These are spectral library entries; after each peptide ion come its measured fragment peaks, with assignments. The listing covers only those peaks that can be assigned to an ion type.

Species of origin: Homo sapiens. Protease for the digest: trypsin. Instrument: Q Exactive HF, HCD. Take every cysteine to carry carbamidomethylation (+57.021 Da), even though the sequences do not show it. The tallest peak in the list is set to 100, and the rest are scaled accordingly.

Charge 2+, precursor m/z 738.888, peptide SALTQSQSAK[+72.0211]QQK
215.141, 25 [int(LT)]
230.114, 33 [int(TQ)]
272.161, 40 [b3]
275.174, 25 [y2]
355.200, 32 [b4-H2O]
385.218, 26 [y3-H2O]
386.209, 20 [y3-NH3]
403.231, 25 [y3]
603.346, 48 [y4]
674.380, 27 [y5]
729.876, 18 [p-H2O(2+)]
761.419, 79 [y6]
976.511, 100 [y8]
1205.622, 32 [y10]
Conf.: 0.90

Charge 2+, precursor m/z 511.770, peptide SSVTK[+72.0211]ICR
256.130, 22 [b3-H2O]
335.149, 24 [y2]
448.233, 54 [y3]
648.351, 46 [y4]
749.405, 100 [y5]
848.469, 25 [y6]
Conf.: 0.90